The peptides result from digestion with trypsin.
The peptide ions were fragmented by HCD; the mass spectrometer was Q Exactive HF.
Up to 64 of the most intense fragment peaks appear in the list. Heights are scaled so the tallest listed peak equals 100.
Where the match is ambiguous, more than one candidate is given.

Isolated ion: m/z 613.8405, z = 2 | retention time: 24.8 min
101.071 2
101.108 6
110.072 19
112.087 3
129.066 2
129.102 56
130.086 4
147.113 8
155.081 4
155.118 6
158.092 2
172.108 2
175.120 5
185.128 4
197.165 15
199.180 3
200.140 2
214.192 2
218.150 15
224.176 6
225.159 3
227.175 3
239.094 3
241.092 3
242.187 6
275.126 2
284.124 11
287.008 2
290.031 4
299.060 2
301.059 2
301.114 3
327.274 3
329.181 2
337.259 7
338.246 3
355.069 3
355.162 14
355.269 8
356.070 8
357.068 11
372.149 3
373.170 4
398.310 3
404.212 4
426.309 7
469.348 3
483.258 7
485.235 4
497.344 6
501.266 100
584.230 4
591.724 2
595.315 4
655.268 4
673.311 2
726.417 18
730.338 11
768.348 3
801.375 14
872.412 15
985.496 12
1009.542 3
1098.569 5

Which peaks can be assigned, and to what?
y(5) at 501.27, y(1)-H2O at 129.10, b(8) at 726.42, y(10) at 872.41, y(2) at 218.15, internal PGEA at 355.16, y(9) at 801.38, y(11) at 985.50, internal PGE at 284.12, y(8) at 730.34, y(1) at 147.11, b(3) at 355.27, b(3)-H2O at 337.26, y(5)-H2O at 483.26, b(4) at 426.31, a(1) at 101.11, b(2) at 242.19, b(2)-H2O at 224.18, b(5) at 497.34, y(12) at 1098.57, y(1)-NH3 at 130.09, y(4) at 404.21, internal LA at 185.13, internal PG at 155.08, b(3)-NH3 at 338.25, internal AGGD at 301.11, a(3) at 327.27, b(2)-NH3 at 225.16, a(4) at 398.31, b(11) at 1009.54, internal IL-CO at 199.18, internal IL at 227.18, a(5) at 469.35, a(2) at 214.19, internal AG-CO at 101.07, internal AG at 129.07, y(3)-H2O at 329.18, y(7) at 673.31, y(2)-H2O at 200.14

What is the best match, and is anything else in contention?
KILAAGGDPGEAK
Assignment confidence: very high, 99%

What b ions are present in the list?
b2, b3, b4, b5, b8 and b11.